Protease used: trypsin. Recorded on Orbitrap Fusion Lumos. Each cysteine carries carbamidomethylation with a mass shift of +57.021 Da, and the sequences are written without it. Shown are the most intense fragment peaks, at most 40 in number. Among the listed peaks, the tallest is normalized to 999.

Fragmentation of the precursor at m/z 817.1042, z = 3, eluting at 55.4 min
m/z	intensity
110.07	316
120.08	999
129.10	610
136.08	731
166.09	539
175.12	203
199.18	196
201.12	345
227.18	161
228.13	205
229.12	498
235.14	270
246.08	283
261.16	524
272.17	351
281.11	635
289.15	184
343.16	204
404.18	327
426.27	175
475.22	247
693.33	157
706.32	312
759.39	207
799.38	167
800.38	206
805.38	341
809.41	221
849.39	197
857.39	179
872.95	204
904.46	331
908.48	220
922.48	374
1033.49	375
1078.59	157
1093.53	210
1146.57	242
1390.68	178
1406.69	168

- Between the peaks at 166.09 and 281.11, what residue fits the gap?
  A residue mass of 115.03, that of aspartate (D), matches the observed gap of 115.02.

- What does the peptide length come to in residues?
  It contains 21 residues.

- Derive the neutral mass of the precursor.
  Neutral mass = 3 × (m/z − 1.00728) = 2448.291 Da.

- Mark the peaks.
  166.09 [y1 +F] | 281.11 [y2 +D] | 228.13 [b2 +IN] | 343.16 [b3 +D] | 706.32 [b6 +PHE] | 805.38 [b7 +V] | 904.46 [b8 +V] | 1033.49 [b9 +E] | 1146.57 [b10 +L] | 759.39 [b13^2+ +DQK] | 872.95 [b15^2+ +IN] | 922.48 [b16^2+ +V] | 199.18 [int(IL-CO)] | 201.12 [int(EV-CO)] | 227.18 [int(IL)] | 229.12 [int(EV)] | 426.27 [int(INVV)] | 110.07 [imm(H)] | 120.08 [imm(F)]

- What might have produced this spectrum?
  INDPHEVVELDQKINVVILDF, 0.99

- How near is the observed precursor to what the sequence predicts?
  Compared with the calculated m/z (817.1040), the error amounts to +0.3 ppm.

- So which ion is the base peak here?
  m/z 120.08 is labelled imm(F), which refers to the immonium ion of phenylalanine.